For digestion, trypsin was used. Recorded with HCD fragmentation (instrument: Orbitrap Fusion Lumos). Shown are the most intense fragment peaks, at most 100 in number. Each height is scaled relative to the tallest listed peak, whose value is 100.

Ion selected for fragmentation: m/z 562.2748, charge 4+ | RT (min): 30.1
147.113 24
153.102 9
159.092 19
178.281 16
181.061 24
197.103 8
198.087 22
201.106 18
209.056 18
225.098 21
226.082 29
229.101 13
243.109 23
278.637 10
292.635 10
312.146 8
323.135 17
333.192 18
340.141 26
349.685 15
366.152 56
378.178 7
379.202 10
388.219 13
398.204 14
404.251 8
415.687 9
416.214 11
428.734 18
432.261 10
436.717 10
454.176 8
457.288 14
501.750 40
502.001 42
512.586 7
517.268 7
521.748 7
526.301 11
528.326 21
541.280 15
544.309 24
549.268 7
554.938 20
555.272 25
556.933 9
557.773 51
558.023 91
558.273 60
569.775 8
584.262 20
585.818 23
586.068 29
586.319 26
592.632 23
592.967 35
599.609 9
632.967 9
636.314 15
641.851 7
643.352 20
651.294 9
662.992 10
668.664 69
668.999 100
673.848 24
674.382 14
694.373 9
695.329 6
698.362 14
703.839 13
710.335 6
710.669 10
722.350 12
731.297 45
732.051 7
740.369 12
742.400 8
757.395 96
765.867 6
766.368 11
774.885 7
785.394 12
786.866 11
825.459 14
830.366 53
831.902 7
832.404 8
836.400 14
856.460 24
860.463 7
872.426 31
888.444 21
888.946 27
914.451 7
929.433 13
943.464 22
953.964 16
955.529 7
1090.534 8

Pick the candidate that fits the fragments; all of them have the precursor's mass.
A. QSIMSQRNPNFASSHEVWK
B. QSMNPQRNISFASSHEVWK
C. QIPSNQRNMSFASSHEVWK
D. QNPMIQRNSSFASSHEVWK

D
Matched b and y ions stand at 11 for A, 10 for B, 10 for C and 18 for D.

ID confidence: near certain, 99%
Interpreted peaks:
- 147.11: y1
- 333.19: y2
- 432.26: y3
- 698.36: y5
- 349.69: y5^2+
- 785.39: y6
- 872.43: y7
- 436.72: y7^2+
- 943.46: y8
- 1090.53: y9
- 831.90: y14^2+
- 554.94: y14^3+
- 888.44: y15^2+
- 592.63: y15^3+
- 953.96: y16^2+
- 636.31: y16^3+
- 668.66: y17^3+
- 501.75: y17^4+
- 243.11: b2
- 225.10: b2-H2O
- 226.08: b2-NH3
- 323.14: b3-NH3
- 454.18: b4-NH3
- 569.78: b10-H2O^2+
- 722.35: b13-H2O^2+
- 765.87: b14-H2O^2+
- 557.77: precursor-H2O^4+
- 558.02: precursor-NH3^4+
- 159.09: W immonium
- 502.00: y17^4+ isotope
- 555.27: y14^3+ isotope
- 558.27: precursor-NH3^4+ isotope
- 592.97: y15^3+ isotope
- 669.00: y17^3+ isotope
- 766.37: b14-H2O^2+ isotope
- 832.40: y14^2+ isotope
- 888.95: y15^2+ isotope